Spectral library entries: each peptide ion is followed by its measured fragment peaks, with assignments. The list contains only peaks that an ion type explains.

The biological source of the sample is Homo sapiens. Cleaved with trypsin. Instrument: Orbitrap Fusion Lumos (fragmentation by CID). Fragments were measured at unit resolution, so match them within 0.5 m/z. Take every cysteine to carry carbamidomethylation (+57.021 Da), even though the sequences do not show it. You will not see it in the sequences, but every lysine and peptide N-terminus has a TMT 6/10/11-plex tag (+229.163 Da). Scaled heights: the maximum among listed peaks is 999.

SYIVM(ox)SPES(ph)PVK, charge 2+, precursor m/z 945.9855
376.32	348	y1+
480.26	268	b2+
565.27	94	a3+
572.31	999	y3+
573.26	102	y3+ isotope
593.28	588	b3+
641.30	290	y4-H3PO4+
692.32	605	b4+
839.35	460	b5+
867.44	695	y6-H3PO4+
926.24	781	b6+
937.00	675	prec-H2O++
954.53	348	y7-H3PO4+
1052.40	118	y7+
1101.49	257	y8-H3PO4+
1152.55	248	b8+
1200.51	217	y9-H3PO4+
1221.65	876	b9-H3PO4+
1417.68	144	b11-H3PO4+
1515.75	256	b11+
Certainty: 99%

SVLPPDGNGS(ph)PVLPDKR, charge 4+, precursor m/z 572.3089
266.79	125	y2++
501.29	66	a3+
527.37	314	y7++
529.29	999	b3+
554.46	681	y13+++
586.68	966	y14+++
610.84	50	y8++
639.20	107	y9++
696.36	70	y10++
724.78	114	y11++
782.28	128	y12++ or y13-H3PO4++
822.07	227	y13-H2O++
830.89	341	y13++
Certainty: 99%